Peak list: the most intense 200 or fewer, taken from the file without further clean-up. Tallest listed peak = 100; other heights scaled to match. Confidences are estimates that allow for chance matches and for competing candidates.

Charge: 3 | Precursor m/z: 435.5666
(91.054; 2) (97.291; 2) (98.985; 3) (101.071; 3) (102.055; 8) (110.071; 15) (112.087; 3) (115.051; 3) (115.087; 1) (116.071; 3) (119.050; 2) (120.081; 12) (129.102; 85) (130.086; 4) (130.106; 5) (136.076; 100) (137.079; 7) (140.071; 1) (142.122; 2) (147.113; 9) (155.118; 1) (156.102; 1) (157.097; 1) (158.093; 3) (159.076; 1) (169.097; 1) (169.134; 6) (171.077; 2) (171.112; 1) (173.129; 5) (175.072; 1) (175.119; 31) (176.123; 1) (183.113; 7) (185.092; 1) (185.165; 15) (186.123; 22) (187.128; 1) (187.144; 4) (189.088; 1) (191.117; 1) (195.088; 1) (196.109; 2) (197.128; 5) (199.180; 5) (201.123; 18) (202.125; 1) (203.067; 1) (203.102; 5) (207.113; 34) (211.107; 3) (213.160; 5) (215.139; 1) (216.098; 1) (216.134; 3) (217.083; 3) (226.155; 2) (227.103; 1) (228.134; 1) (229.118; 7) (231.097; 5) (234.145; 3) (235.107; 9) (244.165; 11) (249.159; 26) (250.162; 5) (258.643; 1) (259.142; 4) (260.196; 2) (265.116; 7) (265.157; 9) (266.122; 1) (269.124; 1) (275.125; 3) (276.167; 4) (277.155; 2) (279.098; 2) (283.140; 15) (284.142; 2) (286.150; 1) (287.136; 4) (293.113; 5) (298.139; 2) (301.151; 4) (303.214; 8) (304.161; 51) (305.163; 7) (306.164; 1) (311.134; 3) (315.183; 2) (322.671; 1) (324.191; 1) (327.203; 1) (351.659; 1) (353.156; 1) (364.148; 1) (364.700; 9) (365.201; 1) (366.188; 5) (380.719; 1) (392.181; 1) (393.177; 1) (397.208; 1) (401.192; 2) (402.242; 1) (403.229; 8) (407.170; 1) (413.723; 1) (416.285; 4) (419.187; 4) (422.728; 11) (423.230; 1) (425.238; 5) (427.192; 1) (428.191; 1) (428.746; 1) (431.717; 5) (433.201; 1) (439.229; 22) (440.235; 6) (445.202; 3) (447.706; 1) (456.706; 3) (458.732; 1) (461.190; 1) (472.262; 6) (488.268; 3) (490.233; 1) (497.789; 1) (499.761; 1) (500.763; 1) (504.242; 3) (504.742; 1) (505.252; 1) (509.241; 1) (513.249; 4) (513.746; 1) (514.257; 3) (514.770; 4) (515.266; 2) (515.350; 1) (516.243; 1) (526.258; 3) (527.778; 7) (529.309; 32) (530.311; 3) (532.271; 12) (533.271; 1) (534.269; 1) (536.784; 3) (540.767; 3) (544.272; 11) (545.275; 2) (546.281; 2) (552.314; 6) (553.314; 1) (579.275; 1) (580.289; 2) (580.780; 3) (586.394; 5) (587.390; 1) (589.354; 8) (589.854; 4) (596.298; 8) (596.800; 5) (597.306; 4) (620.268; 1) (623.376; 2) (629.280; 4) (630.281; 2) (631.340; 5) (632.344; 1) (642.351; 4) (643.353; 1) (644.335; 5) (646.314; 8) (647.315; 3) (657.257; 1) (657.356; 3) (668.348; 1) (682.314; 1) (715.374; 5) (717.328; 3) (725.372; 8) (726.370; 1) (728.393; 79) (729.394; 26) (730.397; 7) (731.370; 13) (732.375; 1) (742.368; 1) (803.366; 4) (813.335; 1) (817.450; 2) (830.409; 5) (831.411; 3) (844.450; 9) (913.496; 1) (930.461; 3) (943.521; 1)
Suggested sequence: LYDGKPVIDER
Est. probability: 99%
Mods: none | Chemical formula: C58H93N15O19 | Error: +0.6 ppm | Share of listed intensity explained: 37% | From protein: CTP synthase (TGGT1_299210, A0A125YWQ6) | Position in protein: 545-555 | Species: Toxoplasma gondii | Precursor neutral mass: 1303.678 Da | Stretches of unproven order: none
Assignments:
102.06: Imm-E
112.09: Imm-R-NH3
136.08: Imm-Y
137.08: Imm-Y isotope
158.09: y_1-NH3
175.12: y_1
176.12: y_1 isotope
249.16: a_2
250.16: a_2 isotope
259.14: b_2-H2O
277.16: b_2
286.15: y_2-H2O
287.14: y_2-NH3
301.15: DGK internal
304.16: y_2
305.16: y_2 isotope
306.16: y_2 2nd isotope
364.70: y_6²⁺
365.20: y_6²⁺ isotope
392.18: b_3
419.19: y_3
425.24: PVID internal
428.75: y_7²⁺
514.26: y_4-H2O
514.77: y_9²⁺
515.27: y_9²⁺ isotope
532.27: y_4
533.27: y_4 isotope
596.30: y_10²⁺
596.80: y_10²⁺ isotope
597.31: y_10²⁺ 2nd isotope
631.34: y_5
632.34: y_5 isotope
728.39: y_6
729.39: y_6 isotope
730.40: y_6 2nd isotope
Probable co-eluting peptide: GGSKDVLNEVER/3 at m/z 434.89, with b_2 115.05, y_3 403.23, b_5 445.20, b_6 544.27, y_5 646.31, b_7 657.36

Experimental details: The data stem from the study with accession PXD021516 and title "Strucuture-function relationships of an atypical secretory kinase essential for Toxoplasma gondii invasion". Sample species: Toxoplasma gondii GT1. Enzymatic digestion was performed using trypsin. Source instrument: Q Exactive Plus.